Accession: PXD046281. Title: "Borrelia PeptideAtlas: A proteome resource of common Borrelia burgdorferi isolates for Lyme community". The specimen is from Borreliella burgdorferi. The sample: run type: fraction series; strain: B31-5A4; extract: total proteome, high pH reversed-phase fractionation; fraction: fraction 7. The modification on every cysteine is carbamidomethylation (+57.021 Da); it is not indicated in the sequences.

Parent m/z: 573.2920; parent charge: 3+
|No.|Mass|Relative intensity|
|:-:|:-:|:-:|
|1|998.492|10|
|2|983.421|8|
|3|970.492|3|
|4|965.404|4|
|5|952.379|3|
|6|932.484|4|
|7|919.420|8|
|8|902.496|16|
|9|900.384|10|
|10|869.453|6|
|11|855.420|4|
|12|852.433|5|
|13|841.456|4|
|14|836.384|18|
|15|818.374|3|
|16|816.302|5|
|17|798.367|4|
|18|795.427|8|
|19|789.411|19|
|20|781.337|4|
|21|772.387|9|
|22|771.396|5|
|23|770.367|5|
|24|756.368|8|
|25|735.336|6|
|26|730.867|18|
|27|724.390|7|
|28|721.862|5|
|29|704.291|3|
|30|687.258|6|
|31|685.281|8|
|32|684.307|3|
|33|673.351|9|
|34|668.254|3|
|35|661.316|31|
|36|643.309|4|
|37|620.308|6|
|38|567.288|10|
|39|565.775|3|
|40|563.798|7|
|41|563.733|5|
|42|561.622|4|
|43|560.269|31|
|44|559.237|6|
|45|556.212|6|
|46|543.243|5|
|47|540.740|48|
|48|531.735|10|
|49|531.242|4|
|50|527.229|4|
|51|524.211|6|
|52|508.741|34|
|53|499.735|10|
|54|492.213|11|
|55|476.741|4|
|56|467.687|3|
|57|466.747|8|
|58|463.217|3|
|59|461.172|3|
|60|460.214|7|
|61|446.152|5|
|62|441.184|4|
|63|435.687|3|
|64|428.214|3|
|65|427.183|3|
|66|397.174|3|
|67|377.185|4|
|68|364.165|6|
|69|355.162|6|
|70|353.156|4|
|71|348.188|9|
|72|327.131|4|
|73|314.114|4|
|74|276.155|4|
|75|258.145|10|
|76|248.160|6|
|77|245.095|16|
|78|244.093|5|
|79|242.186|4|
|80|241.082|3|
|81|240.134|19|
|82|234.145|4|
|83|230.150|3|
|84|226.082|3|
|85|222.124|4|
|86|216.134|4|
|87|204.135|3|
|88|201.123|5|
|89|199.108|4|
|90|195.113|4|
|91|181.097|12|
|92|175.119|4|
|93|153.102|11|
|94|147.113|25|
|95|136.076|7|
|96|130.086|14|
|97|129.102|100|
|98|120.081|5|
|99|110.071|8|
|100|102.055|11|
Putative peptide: EKN(+0.98)SENILKTPDNSK, highly likely, 95%
Mods: deamidation on N3
Calculated mass: 1716.8530 Da
Bonds covered: 10 of 14
Order taken from the database: E1-K2, S4-I7
Explained peaks: a1 102.055; y1-H2O 129.102; y1-NH3 130.086; y1 147.113; y2-H2O 216.134; a2 230.150; y2 234.145; b2-H2O 240.134; b2 258.145; int. PDN 327.131; y3 348.188; b3-H2O 355.162; int. N(+0.98)SEN 446.152; y4 463.217; y5-NH3 543.243; y5 560.269; precursor-H2O(3+) 567.288; y6-H2O 643.309; y6 661.316; y12(2+) 673.351; b6-H2O 685.281; y13-H2O(2+) 721.862; y13(2+) 730.867; y7-H2O 771.396; y7-NH3 772.387; y7 789.411; b7-H2O 798.367; y8 902.496